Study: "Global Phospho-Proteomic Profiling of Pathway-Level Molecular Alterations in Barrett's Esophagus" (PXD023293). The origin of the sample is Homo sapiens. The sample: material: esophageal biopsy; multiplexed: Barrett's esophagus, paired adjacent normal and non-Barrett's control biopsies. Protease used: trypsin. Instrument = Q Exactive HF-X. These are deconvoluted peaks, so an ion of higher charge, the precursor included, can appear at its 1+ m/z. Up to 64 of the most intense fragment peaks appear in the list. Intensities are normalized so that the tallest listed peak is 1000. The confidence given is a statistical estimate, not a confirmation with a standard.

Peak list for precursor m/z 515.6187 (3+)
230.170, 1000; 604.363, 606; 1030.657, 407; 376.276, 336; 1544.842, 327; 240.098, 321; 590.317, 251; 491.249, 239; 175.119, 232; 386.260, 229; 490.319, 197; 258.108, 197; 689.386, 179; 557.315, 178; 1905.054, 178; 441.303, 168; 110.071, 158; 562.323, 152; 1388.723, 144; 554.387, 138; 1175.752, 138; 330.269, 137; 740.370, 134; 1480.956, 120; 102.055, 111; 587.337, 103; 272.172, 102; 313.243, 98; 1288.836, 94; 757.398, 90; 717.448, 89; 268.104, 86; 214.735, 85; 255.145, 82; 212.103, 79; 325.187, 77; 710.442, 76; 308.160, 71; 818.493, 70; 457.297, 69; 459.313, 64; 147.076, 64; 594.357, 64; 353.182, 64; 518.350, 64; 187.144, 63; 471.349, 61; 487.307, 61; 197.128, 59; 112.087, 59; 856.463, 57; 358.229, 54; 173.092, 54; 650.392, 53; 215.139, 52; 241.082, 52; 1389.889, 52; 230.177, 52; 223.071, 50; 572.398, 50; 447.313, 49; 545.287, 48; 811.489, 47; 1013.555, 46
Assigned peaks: 102.06 is immonium E; 112.09 is immonium R-NH3; 175.12 is y1+; 230.17 is tag ion; 255.15 is y2-NH3+; 272.17 is y2+; 491.25 is b2+; 557.32 is y4+; 562.32 is a3+; 590.32 is b3+; 689.39 is b4+; 740.37 is y6-NH3+; 757.40 is y6+; 856.46 is y7+; 1544.84 is precursor+
Top candidate: [TMT6plex]-TC[Carbamidomethyl]VVVAEERPR
Est. probability: 99%
Formula: C62[13C]4H114N19[15N]O20S; Theoretical neutral mass: 1543.8344 Da; Intensity explained: 36%; Order not fixed by the main ion series: T1-C2, A6-E7, E8-R9